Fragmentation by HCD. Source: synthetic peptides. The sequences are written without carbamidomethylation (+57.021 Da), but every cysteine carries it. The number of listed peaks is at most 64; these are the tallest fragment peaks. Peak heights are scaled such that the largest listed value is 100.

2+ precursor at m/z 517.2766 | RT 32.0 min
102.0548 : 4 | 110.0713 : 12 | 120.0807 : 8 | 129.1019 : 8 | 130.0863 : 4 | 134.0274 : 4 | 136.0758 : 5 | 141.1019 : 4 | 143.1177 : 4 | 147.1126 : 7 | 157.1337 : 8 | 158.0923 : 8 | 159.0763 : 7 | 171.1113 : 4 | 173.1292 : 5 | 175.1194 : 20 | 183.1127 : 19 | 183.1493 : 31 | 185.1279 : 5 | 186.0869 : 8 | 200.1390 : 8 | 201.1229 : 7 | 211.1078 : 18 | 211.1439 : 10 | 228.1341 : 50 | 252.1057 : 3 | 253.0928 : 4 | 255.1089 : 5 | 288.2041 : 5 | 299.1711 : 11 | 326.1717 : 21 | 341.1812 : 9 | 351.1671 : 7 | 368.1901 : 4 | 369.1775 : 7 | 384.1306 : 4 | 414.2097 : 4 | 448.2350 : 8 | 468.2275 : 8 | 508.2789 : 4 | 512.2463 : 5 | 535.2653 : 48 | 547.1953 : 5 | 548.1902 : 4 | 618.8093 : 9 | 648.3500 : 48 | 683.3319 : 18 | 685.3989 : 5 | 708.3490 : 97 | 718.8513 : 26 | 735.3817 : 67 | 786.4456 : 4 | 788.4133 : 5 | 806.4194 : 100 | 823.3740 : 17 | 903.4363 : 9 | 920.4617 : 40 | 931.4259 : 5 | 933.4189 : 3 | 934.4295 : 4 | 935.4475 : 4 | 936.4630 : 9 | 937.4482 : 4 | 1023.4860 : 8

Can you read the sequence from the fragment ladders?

Converting the precursor at m/z 517.2766 (2+) to neutral mass gives 1032.539 Da.

We read the y series from the C-terminus, starting from water plus a proton (19.018):
y1 175.1194: +156.1016 = R
y2 288.2041: +113.0847 = L/I
y3 448.2350: +160.0309 = C(+57.02)
y4 535.2653: +87.0303 = S
y5 648.3500: +113.0847 = L/I
y6 735.3817: +87.0317 = S
y7 806.4194: +71.0377 = A
y8 920.4617: +114.0423 = N
What remains between the final y ion and the whole peptide (MH+)? 113.08 = L/I

From a start of one proton (1.007), the b ions read from the N-terminal end:
b2 228.1341: +227.1268 = maybe A + R, or L/I + N, or Q + V; order not shown
b3 299.1711: +71.0370 = A

The peptide in the match is LNASLSCLR, at 1032.539 Da by calculation. Telling L from I takes more than these masses.

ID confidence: 99%
Matched peaks:
  175.1194 y1
  288.2041 y2
  448.2350 y3
  535.2653 y4
  648.3500 y5
  735.3817 y6
  368.1901 y6^2+
  806.4194 y7
  920.4617 y8
  228.1341 b2
  299.1711 b3
  158.0923 y1-NH3
  788.4133 y7-H2O
  903.4363 y8-NH3
  211.1078 b2-NH3
  369.1775 b4-NH3
  200.1390 a2
  159.0763 internal-AS
  173.1292 internal-SL-CO
  183.1127 internal-SL-H2O
  186.0869 internal-NA
  201.1229 internal-SL